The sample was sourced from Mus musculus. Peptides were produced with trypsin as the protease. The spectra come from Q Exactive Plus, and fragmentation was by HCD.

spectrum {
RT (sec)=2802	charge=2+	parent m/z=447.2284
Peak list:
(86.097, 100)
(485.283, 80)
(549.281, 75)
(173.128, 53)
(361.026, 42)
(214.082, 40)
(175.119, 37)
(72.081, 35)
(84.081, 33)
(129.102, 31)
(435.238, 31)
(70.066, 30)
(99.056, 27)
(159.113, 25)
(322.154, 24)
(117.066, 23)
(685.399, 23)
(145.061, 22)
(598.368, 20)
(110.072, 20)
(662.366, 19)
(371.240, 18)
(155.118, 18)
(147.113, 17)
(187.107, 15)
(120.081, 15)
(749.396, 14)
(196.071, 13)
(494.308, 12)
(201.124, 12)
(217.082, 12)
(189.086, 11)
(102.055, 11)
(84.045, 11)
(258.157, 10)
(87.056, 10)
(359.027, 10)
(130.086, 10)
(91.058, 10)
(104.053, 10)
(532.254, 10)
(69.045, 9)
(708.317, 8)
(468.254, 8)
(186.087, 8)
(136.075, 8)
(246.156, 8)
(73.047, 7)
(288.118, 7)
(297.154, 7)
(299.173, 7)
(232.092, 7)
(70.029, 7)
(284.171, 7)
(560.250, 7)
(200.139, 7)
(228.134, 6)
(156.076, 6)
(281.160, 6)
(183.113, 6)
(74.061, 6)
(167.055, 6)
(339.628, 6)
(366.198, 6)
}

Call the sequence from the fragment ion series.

Precursor at m/z 447.2284 and 2+, hence neutral mass 892.442 Da.

y ions read from the C-terminal end; the starting point is water plus a proton (19.018):
y1 175.119: +156.101 = R
y2 322.154: +147.035 = M(+15.99)
y3 435.238: +113.084 = L/I
y4 549.281: +114.043 = N
y5 662.366: +113.085 = L/I
y6 749.396: +87.030 = S
What remains between the final y ion and the whole peptide (MH+)? 144.05 = a gap (could be G + S, in either order)

Reading the b ions from the N-terminus, with a proton (1.007) as the start:
b2 145.061: +144.054 = a gap (could be G + S, in either order)
b3 232.092: +87.031 = S

From these steps alone: [144.054 Da]SLNLM[Oxidation]R. I and L are not distinguished.

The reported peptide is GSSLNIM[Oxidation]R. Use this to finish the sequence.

144.054: GS, 144.053 by calculation
The peptide's calculated mass is 892.444 Da.

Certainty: secure
Peak labels: 86.10: L/I immonium, 87.06: N immonium, 104.05: M immonium, 117.07: a2, 145.06: b2, 175.12: y1, 214.08: b3-H2O, 232.09: b3, 258.16: y2-CH4SO, 322.15: y2, 366.20: y6-H2O 2+, 371.24: y3-CH4SO, 435.24: y3, 485.28: y4-CH4SO, 532.25: y4-NH3, 549.28: y4, 598.37: y5-CH4SO, 662.37: y5, 685.40: y6-CH4SO, 749.40: y6